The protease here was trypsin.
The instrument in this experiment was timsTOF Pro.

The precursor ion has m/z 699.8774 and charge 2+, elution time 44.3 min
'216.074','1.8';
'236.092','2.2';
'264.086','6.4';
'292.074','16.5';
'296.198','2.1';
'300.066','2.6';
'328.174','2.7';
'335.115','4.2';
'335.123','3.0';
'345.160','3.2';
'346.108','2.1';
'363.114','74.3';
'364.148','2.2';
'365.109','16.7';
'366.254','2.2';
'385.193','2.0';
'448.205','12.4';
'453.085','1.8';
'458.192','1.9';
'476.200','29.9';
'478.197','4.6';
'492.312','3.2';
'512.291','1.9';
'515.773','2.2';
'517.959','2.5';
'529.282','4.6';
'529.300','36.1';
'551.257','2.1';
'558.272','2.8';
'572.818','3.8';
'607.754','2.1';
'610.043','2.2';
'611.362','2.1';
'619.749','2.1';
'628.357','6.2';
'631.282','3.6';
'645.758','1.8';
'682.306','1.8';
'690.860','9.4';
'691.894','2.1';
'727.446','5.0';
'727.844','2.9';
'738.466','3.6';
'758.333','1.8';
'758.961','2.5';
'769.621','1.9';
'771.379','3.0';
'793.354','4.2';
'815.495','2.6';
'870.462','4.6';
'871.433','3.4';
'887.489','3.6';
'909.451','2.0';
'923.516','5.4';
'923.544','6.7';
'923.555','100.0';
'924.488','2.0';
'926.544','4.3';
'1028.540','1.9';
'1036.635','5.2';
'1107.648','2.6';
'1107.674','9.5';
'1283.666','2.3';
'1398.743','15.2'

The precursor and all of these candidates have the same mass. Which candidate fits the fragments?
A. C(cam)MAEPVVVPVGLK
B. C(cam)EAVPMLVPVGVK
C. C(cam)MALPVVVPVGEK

Choice C, C(cam)MALPVVVPVGEK.

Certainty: 0.99
Fragment annotation:
264.086,a(2)
292.074,b(2)
296.198,internal PVV
335.123,a(3)
363.114,b(3)
448.205,a(4)
458.192,b(4)-H2O
476.200,b(4)
529.300,y(5)
628.357,y(6)
690.860,parent-H2O++
727.446,y(7)
771.379,b(7)
870.462,b(8)
923.555,y(9)
1036.635,y(10)
1107.674,y(11)
1398.743,parent